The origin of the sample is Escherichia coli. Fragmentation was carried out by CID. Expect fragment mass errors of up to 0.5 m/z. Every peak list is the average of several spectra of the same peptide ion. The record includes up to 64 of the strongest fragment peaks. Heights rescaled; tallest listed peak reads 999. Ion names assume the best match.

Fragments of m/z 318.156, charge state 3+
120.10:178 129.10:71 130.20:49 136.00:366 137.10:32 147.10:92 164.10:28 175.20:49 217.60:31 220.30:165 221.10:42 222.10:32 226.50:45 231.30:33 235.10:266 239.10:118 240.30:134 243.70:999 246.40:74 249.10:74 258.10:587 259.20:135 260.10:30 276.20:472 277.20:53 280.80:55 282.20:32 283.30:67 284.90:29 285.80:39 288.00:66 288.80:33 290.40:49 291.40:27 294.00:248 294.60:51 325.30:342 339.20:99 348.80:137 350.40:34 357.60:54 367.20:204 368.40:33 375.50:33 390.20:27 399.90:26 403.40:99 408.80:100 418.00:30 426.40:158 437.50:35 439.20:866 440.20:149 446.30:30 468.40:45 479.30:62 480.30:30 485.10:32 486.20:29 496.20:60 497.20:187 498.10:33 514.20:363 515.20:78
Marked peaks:
147.10  y(1)
276.20  y(2)
439.20  y(3)
220.30  y(3)(2+)
294.00  y(4)(2+)
426.40  y(6)(2+)
239.10  b(2)
367.20  b(3)
514.20  b(4)
348.80  y(5)-H2O(2+)
497.20  b(4)-NH3
258.10  b(4)(2+) or y(2)-H2O
339.20  a(3) or b(5)(2+)
120.10  Imm-F
136.00  Imm-Y
368.40  b(3) M+1
440.20  y(3) M+1
498.10  b(4)-NH3 M+1
515.20  b(4) M+1
Proposed sequence: THQFYEK, 0.99
Molecular formula: C44H61N11O13; Explained intensity: 55%; Cleavages seen: 6 of 6; Residues whose order the peaks leave open: none